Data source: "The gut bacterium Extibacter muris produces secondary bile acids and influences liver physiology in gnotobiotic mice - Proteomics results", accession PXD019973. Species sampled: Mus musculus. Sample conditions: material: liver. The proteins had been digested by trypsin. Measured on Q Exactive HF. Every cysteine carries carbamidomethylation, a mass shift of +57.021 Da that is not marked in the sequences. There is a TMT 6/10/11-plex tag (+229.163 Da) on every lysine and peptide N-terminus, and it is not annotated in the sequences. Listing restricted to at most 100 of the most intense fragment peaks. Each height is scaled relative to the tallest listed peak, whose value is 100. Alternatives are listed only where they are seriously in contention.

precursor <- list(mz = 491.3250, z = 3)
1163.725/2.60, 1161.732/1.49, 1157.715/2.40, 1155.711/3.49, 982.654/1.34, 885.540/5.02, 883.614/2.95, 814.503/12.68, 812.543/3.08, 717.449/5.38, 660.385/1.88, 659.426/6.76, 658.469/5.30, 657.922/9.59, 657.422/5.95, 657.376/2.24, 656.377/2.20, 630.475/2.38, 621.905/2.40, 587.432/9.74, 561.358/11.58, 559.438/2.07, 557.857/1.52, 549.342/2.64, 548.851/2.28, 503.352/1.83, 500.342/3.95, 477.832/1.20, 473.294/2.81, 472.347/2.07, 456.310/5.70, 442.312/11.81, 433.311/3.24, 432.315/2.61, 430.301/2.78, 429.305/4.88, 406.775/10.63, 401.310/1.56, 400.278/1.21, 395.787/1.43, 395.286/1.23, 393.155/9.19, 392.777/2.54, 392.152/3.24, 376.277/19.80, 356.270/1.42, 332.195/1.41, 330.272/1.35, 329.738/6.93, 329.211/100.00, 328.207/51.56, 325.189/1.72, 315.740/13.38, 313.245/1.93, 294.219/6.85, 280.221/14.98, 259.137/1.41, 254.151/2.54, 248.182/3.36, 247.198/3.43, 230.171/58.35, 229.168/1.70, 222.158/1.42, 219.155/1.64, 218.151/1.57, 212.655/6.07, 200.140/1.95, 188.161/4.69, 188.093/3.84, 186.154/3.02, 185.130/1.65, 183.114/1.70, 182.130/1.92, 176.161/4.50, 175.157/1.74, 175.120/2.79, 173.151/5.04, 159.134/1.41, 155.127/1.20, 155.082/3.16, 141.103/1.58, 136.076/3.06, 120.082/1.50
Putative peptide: KAPGVANK, probability 99%
Modified residues: only the fixed ones | Monoisotopic mass: 1470.9491 Da | Backbone bonds with an ion: 7 of 7 | Taxon: Mus musculus | Neutral mass: 1470.953 Da | Residues the ladder does not order: none
Fragment annotation: whole tag at 230.17, internal PGV at 254.15, b1 2+ at 294.22, internal APGV at 325.19, b2 2+ at 329.74, y1 at 376.28, b4 2+ at 406.78, b5 2+ at 456.31, y2-NH3 at 473.29, b7 2+ at 548.85, a1 at 559.44, y3 at 561.36, b1 at 587.43, a2 at 630.48, b2 at 658.47, y5 at 717.45, b4 at 812.54, y6 at 814.50, y7 at 885.54, b6 at 982.65